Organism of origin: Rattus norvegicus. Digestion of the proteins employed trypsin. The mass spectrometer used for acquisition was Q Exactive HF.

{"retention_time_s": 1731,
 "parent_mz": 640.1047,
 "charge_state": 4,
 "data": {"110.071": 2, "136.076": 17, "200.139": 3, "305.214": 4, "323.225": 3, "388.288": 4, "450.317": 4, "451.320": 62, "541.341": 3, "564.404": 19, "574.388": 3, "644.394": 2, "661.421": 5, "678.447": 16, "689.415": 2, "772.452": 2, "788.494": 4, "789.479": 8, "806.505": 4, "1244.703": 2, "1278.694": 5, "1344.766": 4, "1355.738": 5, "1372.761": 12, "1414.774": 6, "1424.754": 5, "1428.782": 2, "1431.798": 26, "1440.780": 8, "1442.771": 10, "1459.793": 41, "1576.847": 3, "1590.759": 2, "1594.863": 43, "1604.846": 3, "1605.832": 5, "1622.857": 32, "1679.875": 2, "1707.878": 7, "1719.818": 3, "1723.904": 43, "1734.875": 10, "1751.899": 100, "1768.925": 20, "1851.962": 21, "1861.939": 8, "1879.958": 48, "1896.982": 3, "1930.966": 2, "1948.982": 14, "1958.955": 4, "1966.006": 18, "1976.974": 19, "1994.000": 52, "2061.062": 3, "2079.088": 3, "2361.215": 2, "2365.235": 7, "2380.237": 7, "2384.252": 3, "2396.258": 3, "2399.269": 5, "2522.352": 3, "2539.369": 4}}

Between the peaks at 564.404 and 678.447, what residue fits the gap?
Peak-to-peak difference 114.043; matches asparagine (N), residue mass 114.043.

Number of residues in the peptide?
It has 17 residues.

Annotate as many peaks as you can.
451.320 y1, 564.404 y2, 678.447 y3, 806.505 y4, 1244.703 b9, 1372.761 b10, 1459.793 b11, 1622.857 b12, 1751.899 b13, 1879.958 b14, 1994.000 b15, 661.421 y3-NH3, 788.494 y4-H2O, 789.479 y4-NH3, 2079.088 y16-H2O, 1355.738 b10-NH3, 1442.771 b11-NH3, 1604.846 b12-H2O, 1605.832 b12-NH3, 1734.875 b13-NH3, 1861.939 b14-H2O, 1976.974 b15-NH3, 1344.766 a10, 1431.798 a11, 1594.863 a12, 1723.904 a13, 1851.962 a14, 1966.006 a15, 136.076 imm Y, 305.214 whole tag

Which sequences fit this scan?
[+304.2071]-RTPGRPTSSQSYEQNIK[+304.2071] (prob. 0.99)

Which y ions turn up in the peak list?
y1, y2, y3 and y4.